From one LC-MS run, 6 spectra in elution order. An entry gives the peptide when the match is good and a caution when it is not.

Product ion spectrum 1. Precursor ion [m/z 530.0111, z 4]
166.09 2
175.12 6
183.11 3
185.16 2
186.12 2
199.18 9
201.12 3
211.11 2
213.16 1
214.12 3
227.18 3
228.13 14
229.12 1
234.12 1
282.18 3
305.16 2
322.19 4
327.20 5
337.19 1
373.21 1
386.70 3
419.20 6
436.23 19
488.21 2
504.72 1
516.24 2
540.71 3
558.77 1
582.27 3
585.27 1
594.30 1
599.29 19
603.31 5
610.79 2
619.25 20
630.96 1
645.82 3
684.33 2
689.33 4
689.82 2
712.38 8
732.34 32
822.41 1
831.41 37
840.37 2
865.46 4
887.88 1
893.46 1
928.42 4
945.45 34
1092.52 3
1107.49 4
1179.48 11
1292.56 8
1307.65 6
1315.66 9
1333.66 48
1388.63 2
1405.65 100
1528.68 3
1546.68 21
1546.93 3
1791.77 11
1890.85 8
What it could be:
- ILVNMPASQGAIGDIYNFR, carrying a potassium ion in place of a proton (+37.956 Da) at an undetermined site, probability 90%
Annotated peaks: y1 175.12; y2 322.19; y3 436.23; y4 599.29; y5 712.38; y10++ 582.27; y12++ 689.82; y14 1546.68; y16 1791.77; y17 1890.85; b2 227.18; b14 1405.65; y2-NH3 305.16; y3-NH3 419.20; y14-H2O 1528.68; y16-NH3++ 887.88; b14-NH3 1388.63; a2 199.18; int(LV-CO) 185.16; int(VN-CO) 186.12; int(LV) 213.16; int(VN) 214.12; int(LVN) 327.20

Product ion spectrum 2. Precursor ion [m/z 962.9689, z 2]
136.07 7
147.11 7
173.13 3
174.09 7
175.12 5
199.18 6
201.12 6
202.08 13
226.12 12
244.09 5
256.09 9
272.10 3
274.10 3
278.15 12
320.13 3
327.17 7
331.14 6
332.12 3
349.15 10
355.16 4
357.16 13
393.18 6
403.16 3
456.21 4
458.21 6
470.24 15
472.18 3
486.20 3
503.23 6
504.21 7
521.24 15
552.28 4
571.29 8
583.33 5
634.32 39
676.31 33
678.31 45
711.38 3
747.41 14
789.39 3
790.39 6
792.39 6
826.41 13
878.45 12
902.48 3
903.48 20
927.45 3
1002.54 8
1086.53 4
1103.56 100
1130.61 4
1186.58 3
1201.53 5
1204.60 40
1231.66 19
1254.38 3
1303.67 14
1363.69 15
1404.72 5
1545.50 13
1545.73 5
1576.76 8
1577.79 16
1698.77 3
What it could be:
- NSFN[+0.9840]GTVTPQMIIQDMK, probability 70%
- NSFNGTVTPQMIIQDMK isolated at M+1, probability 20%
Annotated peaks (first sequence): y1 147.11; y2 278.15; y3 393.18; y4 521.24; y5 634.32; y6 747.41; y7 878.45; y9 1103.56; y9++ 552.28; y10 1204.60; y11 1303.67; y12 1404.72; y14 1576.76; b2 202.08; b3 349.15; y4-H2O 503.23; y4-NH3 504.21; y9-NH3 1086.53; y10-H2O 1186.58; b3-H2O 331.14; b3-NH3 332.12; a2 174.09; int(TV-CO) 173.13; int(TV) 201.12; int(PQ) 226.12; int(QD) 244.09; int(N[+0.9840]GT-H2O) 256.09; int(N[+0.9840]GT) 274.10; int(FN[+0.9840]G) 320.13; int(TPQ) 327.17; int(PQM) 357.16; int(TPQM) 458.21; int(PQMI) 470.24; int(PQMII) 583.33; int(PQMIIQ) 711.38

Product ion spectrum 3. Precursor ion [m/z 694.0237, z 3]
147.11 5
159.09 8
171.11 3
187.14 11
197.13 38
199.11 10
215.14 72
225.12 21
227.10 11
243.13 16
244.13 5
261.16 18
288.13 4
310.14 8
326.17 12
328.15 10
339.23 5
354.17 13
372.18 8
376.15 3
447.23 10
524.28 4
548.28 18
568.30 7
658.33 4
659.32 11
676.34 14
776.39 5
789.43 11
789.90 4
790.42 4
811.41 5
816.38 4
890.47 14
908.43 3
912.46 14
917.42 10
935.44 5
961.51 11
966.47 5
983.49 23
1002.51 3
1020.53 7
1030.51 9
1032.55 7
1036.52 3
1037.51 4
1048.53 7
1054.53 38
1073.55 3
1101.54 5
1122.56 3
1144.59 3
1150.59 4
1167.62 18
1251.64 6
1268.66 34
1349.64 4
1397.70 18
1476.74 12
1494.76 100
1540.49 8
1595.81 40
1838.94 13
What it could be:
- EIEITPETLAATLQTWNK + a sodium ion in place of a proton (+21.982 Da) (site open), probability 90%
Annotated peaks: y1 147.11; y2 261.16; y3 447.23; y4 548.28; y5 676.34; y6 789.43; y7 890.47; y8 961.51; y9 1032.55; y12 1397.70; y13 1494.76; y14 1595.81; b2 243.13; b3 372.18; b8 935.44; b9 1048.53; y2-NH3 244.13; y5-H2O 658.33; y5-NH3 659.32; y13-H2O 1476.74; b2-H2O 225.12; b3-H2O 354.17; b5-H2O 568.30; b7-H2O 816.38; b8-H2O 917.42; b9-H2O 1030.51; b10-H2O 1101.54; a2 215.14; a9 1020.53; int(TP-CO) 171.11; int(TP) 199.11; int(TW) 288.13; imm. W 159.09

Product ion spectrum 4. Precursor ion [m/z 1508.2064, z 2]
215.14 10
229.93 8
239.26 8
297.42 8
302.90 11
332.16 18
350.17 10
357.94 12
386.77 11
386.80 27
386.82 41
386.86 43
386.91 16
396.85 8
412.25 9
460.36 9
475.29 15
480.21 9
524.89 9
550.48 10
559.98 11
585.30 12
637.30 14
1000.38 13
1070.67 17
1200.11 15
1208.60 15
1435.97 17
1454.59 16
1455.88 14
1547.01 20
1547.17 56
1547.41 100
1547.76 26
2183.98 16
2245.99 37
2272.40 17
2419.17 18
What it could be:
- TTFLTGFPGETDFDFEQTEDFLTNLK isolated at M+2, probability 60%
Annotated peaks: y4 475.29; y10 1208.60; y19 2245.99; b3 350.17; b3-H2O 332.16

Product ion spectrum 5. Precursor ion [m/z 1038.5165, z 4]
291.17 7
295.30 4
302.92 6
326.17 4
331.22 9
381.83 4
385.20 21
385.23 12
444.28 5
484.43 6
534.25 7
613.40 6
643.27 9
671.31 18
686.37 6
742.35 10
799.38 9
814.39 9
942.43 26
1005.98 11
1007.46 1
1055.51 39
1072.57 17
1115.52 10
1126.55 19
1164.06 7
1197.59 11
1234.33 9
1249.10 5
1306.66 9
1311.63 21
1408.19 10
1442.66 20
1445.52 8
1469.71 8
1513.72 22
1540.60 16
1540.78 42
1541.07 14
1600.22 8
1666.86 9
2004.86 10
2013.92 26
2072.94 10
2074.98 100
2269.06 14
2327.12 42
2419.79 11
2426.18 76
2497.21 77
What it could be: not identified

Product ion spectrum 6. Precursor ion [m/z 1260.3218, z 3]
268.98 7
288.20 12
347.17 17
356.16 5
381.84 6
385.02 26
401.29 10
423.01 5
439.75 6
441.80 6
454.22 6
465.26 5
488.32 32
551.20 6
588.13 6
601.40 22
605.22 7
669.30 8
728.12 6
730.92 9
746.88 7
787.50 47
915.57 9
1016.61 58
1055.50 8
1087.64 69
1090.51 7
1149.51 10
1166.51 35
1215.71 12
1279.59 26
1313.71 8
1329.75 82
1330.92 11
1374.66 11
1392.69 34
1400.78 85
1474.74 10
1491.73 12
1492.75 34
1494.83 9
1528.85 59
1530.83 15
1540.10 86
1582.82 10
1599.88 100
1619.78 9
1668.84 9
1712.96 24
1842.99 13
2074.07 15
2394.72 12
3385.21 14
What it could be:
- EMVDYTK[+57.0215]NQILVQSGTAMLAQANQATQSVLSLLR, probability 60%
- EMVD[+57.0215]YTKNQILVQSGTAMLAQANQATQSVLSLLR, probability 5%
Annotated peaks (first sequence): y2 288.20; y3 401.29; y4 488.32; y5 601.40; y7 787.50; y8 915.57; y9 1016.61; y10 1087.64; y11 1215.71; y12 1329.75; y13 1400.78; y14 1528.85; y15 1599.88; y16 1712.96; b9 1166.51; b10 1279.59; b11 1392.69; b12 1491.73; b13 1619.78; b11-H2O 1374.66; b12-NH3 1474.74

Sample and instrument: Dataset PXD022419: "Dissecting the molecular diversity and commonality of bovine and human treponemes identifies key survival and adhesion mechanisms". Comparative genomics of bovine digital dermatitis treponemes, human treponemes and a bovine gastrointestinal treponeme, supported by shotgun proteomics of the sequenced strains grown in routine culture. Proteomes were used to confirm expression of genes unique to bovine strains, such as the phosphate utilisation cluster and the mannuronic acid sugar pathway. Sample details: organism: Treponema phagedenis; material: cell pellet. The sample was digested using trypsin. These spectra were measured on Q Exactive.